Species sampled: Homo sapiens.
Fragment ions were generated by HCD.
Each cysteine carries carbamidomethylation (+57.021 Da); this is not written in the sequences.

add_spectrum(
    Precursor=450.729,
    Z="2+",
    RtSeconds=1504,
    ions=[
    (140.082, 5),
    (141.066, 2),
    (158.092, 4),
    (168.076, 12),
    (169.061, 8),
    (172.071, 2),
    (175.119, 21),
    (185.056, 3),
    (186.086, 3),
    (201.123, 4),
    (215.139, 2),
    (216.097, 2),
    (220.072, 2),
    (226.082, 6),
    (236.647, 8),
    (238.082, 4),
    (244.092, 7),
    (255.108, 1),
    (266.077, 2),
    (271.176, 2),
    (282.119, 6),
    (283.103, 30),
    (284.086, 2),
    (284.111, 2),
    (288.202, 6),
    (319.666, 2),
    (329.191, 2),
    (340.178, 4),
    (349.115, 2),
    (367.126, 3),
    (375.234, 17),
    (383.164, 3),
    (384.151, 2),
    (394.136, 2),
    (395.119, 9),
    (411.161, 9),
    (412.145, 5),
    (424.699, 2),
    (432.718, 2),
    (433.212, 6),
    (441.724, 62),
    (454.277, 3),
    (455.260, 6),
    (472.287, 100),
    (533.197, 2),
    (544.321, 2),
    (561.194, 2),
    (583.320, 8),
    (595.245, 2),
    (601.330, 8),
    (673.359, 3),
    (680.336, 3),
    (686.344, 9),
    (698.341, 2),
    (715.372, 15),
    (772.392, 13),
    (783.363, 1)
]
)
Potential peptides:
1) QGNEPSIR	0.99
Theoretical neutral mass: 899.4461 Da
Matched intensity: 81%
Protein match: Alpha/beta-tubulin-N-acetyltransferase 9 (NAT9, Q9BTE0)
Protein positions: 147-154
Species: Homo sapiens
Marked peaks: 175.12 -> y1 +R, 288.20 -> y2 +I, 375.23 -> y3 +S, 472.29 -> y4 +P, 236.65 -> y4 2+, 601.33 -> y5 +E, 715.37 -> y6 +N, 772.39 -> y7 +G, 186.09 -> b2 +QG, 271.18 -> y2-NH3, 454.28 -> y4-H2O, 455.26 -> y4-NH3, 583.32 -> y5-H2O, 698.34 -> y6-NH3, 168.08 -> b2-H2O, 169.06 -> b2-NH3, 282.12 -> b3-H2O, 283.10 -> b3-NH3, 411.16 -> b4-H2O, 412.15 -> b4-NH3, 595.25 -> b6-H2O, 158.09 -> a2, 441.72 -> p-H2O 2+, 172.07 -> int(GN), 201.12 -> int(SI), 216.10 -> int(NE-CO), 226.08 -> int(NE-H2O), 244.09 -> int(NE)